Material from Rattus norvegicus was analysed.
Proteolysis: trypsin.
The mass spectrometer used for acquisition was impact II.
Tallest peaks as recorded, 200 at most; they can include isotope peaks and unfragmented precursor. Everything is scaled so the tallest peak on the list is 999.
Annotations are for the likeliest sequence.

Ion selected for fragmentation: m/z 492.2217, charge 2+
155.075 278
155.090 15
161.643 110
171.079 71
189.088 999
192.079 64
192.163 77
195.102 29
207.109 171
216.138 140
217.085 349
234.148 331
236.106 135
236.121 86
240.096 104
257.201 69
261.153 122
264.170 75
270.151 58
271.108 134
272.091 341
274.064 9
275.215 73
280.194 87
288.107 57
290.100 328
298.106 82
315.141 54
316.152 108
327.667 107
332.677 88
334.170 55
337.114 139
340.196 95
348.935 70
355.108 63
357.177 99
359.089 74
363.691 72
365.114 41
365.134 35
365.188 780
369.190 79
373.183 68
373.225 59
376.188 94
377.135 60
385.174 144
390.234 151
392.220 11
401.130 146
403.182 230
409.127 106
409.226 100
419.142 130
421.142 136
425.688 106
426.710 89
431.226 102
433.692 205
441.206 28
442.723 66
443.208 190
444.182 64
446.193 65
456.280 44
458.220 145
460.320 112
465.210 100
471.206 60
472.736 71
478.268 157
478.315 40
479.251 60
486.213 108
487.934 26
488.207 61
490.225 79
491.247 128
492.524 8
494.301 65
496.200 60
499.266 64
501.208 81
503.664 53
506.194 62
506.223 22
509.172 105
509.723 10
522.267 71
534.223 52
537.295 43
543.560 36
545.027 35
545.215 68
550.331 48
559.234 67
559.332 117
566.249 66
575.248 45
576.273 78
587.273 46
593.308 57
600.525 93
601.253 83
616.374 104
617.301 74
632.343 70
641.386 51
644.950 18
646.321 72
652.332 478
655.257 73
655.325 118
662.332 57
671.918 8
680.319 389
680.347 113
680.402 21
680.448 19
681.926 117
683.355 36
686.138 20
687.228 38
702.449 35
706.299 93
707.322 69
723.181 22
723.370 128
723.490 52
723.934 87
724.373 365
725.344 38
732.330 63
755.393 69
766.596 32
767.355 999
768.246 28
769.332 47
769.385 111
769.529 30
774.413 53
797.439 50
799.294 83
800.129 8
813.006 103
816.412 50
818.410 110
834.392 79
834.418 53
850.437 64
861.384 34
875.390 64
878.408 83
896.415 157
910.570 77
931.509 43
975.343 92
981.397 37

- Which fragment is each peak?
  189.088 a2, 767.355 y7, 365.188 y3, 680.319 y6, 217.085 b2, 272.091 internal SSD-H2O, 234.148 y2, 290.100 internal SSD, 403.182 internal SSDI, 478.268 y4, 896.415 y8, 216.138 y2-H2O, 419.142 internal ESSD, 316.152 internal SDI, 601.253 b6-H2O, 878.408 y8-H2O, 576.273 y5-NH3, 662.332 y6-H2O, 593.308 y5

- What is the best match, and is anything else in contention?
  #1 SESSDIMSK	98%

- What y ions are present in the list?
  y2, y3, y4, y5, y6, y7 and y8.

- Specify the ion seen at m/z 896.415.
  That peak, m/z 896.415, is y8: the last 8 residues (ESSDIMSK), charge 1+.

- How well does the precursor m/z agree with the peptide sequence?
  The calculated m/z equals 492.2211; accordingly, the error equals +1.1 ppm.